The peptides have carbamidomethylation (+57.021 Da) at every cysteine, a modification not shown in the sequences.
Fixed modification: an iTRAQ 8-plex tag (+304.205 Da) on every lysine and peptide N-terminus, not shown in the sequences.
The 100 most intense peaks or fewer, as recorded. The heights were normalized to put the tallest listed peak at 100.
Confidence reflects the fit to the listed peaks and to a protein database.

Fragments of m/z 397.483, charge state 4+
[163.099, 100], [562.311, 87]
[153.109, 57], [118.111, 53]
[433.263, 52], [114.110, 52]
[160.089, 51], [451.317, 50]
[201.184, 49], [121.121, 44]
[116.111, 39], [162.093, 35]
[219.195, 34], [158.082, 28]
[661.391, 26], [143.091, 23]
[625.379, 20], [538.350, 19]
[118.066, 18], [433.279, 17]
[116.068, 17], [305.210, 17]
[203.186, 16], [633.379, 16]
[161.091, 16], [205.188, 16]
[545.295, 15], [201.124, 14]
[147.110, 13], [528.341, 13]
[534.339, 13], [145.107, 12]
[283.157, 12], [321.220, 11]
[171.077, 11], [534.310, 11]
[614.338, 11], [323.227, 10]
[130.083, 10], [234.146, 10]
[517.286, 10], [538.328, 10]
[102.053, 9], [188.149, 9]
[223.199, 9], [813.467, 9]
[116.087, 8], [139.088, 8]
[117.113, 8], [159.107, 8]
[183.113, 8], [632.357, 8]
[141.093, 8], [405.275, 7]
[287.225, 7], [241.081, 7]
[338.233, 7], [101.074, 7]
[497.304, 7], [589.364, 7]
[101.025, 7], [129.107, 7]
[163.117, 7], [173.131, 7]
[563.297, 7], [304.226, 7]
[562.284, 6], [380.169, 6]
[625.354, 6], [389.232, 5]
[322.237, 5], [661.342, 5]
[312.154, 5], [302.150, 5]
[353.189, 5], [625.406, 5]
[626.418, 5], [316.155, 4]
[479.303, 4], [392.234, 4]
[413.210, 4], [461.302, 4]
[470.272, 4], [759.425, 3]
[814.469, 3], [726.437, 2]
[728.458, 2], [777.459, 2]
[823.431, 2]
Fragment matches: 451.317: y1, 538.350: y2, 625.379: y3, 726.437: y4, 813.467: y5, 433.279: b1, 562.311: b2, 661.391: b3, 545.295: b2-NH3, 405.275: a1, 534.310: a2, 633.379: a3, 114.110: reporter ion, 116.111: reporter ion, 117.113: reporter ion, 118.111: reporter ion, 121.121: reporter ion, 814.469: y5 iso1
Suggested sequence: QEVISTSSK (99%)
Elemental formula: C54[13C]14H119N17[15N]2O23
Calculated mass: 1585.9137 Da
Explained intensity: 34%
Bond coverage: 8 of 8
Observed mass: 1585.903 Da
Order not fixed by the main ion series: none

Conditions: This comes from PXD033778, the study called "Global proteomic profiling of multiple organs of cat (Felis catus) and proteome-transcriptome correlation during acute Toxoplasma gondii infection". The analysed material came from Felis catus. Experimental condition: time: 7 days post-infection. Digestion protease: trypsin. Data were collected on TripleTOF 5600.